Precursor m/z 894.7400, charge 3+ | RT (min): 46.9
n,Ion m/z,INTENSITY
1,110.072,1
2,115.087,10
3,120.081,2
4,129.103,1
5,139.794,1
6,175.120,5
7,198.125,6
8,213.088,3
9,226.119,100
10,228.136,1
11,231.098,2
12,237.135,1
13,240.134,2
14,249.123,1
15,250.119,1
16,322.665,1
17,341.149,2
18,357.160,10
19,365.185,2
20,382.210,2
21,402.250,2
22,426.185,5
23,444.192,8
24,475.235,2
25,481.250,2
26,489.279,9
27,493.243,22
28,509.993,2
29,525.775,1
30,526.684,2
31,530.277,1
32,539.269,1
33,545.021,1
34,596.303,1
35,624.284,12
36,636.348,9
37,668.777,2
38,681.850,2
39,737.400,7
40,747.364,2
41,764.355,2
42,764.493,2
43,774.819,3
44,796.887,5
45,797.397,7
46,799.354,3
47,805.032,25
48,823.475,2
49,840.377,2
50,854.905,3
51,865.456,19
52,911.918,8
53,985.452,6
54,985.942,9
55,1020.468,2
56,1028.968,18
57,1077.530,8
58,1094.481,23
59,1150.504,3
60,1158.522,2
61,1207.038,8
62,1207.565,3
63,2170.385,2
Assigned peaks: y20^3+ at 805.032; y18^2+ at 1094.481; y7 at 865.456; y17^2+ at 1028.968; int PQM at 357.160; y4 at 489.279; y5 at 636.348; int PQMS at 444.192; y20^2+ at 1207.038; y15^2+ at 911.918; y9 at 1077.530; y6 at 737.400; y16^2+ at 985.452; y13^2+ at 796.887; y1 at 175.120; y11^2+ at 681.850; y3 at 402.250; int PDQ at 341.149; y17-17^2+ at 1020.468; y19^2+ at 1158.522; imm F at 120.081; y9^2+ at 539.269
Possible peptides:
#1 [Acetyl]-NIPQMSFDDTEREPDQTFSLNR (0.99)
Modified residues: acetylation on the N-terminus | Error: -1.7 ppm | Backbone bonds with an ion: 15 of 21 | Organism: Homo sapiens

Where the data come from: Species: Homo sapiens. Cleaved with trypsin. Frag. method: HCD.